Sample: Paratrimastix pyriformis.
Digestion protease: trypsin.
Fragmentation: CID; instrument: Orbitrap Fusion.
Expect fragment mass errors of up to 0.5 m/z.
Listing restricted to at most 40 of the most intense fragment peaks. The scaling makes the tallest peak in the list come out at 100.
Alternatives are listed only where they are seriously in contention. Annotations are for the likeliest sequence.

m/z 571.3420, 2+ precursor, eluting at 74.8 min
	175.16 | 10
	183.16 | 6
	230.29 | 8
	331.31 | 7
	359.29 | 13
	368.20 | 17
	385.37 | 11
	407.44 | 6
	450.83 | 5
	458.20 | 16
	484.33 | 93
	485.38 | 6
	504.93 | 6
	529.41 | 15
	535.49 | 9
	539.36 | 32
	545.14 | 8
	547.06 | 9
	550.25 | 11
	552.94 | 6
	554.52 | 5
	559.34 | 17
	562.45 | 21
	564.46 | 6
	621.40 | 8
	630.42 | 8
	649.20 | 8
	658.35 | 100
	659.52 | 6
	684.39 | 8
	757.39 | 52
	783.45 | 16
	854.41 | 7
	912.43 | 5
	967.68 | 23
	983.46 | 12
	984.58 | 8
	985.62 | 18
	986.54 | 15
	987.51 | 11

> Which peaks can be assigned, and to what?
y1 +R = 175.16, y3 +PI = 385.37, y4 +V = 484.33, y6 +AE = 684.39, y7 +V = 783.45, b1 +[TMT6plex]-E = 359.29, b2 +V = 458.20, b3 +A = 529.41, b4 +E = 658.35, b5 +V = 757.39, b6 +P = 854.41, b7 +I = 967.68, y3-NH3 = 368.20, a1 = 331.31, a4 = 630.42, precursor-H2O 2+ = 562.45, y4 isotope = 485.38, b4 isotope = 659.52

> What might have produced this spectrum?
[TMT6plex]-EVAEVPIR (prob. 99%)